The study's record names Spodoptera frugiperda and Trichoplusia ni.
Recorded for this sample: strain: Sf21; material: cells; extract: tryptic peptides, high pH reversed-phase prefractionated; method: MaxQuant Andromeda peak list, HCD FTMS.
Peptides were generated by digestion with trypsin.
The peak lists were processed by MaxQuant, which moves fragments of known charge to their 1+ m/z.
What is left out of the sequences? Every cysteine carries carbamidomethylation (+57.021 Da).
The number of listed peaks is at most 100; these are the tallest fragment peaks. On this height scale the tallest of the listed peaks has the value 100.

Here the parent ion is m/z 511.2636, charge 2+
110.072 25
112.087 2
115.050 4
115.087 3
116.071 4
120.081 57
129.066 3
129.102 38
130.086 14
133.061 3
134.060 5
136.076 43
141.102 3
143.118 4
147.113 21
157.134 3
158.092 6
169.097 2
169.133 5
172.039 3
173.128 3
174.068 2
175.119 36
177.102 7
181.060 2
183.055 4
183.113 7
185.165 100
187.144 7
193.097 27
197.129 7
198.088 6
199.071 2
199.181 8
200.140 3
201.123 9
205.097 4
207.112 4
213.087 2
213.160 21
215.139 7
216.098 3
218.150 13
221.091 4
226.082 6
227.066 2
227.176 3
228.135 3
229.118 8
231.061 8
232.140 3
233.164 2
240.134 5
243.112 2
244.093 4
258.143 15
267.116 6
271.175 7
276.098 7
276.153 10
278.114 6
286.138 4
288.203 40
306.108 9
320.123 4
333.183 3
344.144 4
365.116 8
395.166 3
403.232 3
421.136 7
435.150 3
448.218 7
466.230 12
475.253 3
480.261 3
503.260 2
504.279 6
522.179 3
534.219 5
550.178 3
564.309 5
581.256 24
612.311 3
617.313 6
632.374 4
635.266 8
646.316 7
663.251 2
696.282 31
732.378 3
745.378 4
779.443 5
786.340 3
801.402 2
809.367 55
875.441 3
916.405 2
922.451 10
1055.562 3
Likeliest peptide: VIIDDW[+3.9949]EK
Confidence: 90%
Mods: oxidation to kynurenine on W6; Formula: C46H72N10O16; Monoisotopic mass: 1020.5128 Da; Error: -0.1 ppm; Matched intensity: 40%; Backbone bonds with an ion: 7 of 7; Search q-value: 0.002; Residues the ladder does not order: none
Identified fragments: 129.102 = y1-H2O, 130.086 = y1-NH3, 147.113 = y1, 185.165 = a2, 213.160 = b2, 258.143 = y2-H2O, 276.153 = y2, 344.144 = int. IDD, 421.136 = int. DDW[+3.9949], 435.150 = int. DW[+3.9949]E, 448.218 = y3-H2O, 466.230 = y3, 534.219 = int. IDDW[+3.9949], 550.178 = int. DDW[+3.9949]E, 581.256 = y4, 696.282 = y5, 809.367 = y6, 922.451 = y7